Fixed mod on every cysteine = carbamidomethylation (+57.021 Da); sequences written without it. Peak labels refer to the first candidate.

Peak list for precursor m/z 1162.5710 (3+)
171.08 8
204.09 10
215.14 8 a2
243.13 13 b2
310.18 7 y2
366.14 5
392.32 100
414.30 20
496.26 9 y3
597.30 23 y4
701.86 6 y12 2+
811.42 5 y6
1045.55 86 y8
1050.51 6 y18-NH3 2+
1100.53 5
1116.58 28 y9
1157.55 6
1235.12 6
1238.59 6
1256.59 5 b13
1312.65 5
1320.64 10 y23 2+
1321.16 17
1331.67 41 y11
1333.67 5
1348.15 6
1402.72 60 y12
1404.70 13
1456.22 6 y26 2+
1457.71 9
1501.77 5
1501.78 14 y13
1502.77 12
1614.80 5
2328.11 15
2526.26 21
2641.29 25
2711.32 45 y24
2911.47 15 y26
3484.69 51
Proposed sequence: IESSSASLAN[Deamidated]GHTLDLNCLVASQAPHTITWYK
Confidence: tentative
Alternatives: IESSSASLANGHTLDLN[Deamidated]CLVASQAPHTITWYK (doubtful)

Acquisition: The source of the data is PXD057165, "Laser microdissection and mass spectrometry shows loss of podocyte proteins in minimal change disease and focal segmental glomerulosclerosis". The material is from Homo sapiens. Sample details: material: kidney glomeruli (laser-microdissected, FFPE biopsy); clinical group: minimal change disease. The sample was digested using trypsin. The mass spectrometer was Q Exactive.